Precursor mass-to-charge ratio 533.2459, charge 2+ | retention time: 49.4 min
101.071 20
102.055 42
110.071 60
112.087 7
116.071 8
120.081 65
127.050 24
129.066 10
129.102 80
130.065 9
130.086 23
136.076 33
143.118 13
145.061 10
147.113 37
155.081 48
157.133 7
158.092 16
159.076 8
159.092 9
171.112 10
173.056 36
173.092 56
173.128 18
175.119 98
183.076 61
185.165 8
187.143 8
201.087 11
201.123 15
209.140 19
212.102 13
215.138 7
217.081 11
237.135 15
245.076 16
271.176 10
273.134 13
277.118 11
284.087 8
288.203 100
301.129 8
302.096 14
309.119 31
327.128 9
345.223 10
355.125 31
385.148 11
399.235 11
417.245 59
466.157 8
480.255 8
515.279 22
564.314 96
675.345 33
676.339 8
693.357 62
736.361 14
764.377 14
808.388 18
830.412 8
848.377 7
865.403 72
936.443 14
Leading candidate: EAGDEFELR (99%)
Formula: C45H68N12O18
Theoretical neutral mass: 1064.4775 Da
Cleavages seen: 8 of 8
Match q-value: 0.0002
Source protein: Bcl-2-like protein 1 (BCL2L1, Q07817)
Location: 92-100
Residues the ladder does not order: none
Assigned peaks:
101.071 20 int. AG-CO
102.055 42 a1
110.071 60 unassigned
112.087 7 imm. R-NH3
116.071 8 unassigned
120.081 65 imm. F
127.050 24 unassigned
129.066 10 int. AG
129.102 80 unassigned
130.065 9 unassigned
130.086 23 unassigned
136.076 33 unassigned
143.118 13 unassigned
145.061 10 int. GD-CO
147.113 37 unassigned
155.081 48 unassigned
157.133 7 unassigned
158.092 16 y1-NH3
159.076 8 unassigned
159.092 9 unassigned
171.112 10 unassigned
173.056 36 int. GD
173.092 56 a2
173.128 18 unassigned
175.119 98 y1
183.076 61 b2-H2O
185.165 8 unassigned
187.143 8 unassigned
201.087 11 b2
201.123 15 unassigned
209.140 19 unassigned
212.102 13 unassigned
215.138 7 unassigned
217.081 11 int. DE-CO
237.135 15 unassigned
245.076 16 int. DE
271.176 10 y2-NH3
273.134 13 unassigned
277.118 11 int. EF
284.087 8 int. GDE-H2O
288.203 100 y2
301.129 8 unassigned
302.096 14 int. GDE
309.119 31 unassigned
327.128 9 unassigned
345.223 10 unassigned
355.125 31 b4-H2O
385.148 11 unassigned
399.235 11 y3-H2O
417.245 59 y3
466.157 8 unassigned
480.255 8 unassigned
515.279 22 unassigned
564.314 96 y4
675.345 33 y5-H2O
676.339 8 unassigned
693.357 62 y5
736.361 14 unassigned
764.377 14 unassigned
808.388 18 y6
830.412 8 unassigned
848.377 7 y7-NH3
865.403 72 y7
936.443 14 y8

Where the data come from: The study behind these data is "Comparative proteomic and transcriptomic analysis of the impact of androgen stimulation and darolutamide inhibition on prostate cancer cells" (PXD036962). The sample was sourced from Homo sapiens. Recorded for this sample: strain: VCaP; material: prostate cancer cell line. Proteins were subjected to digestion with trypsin. Acquired on Q Exactive Plus with HCD.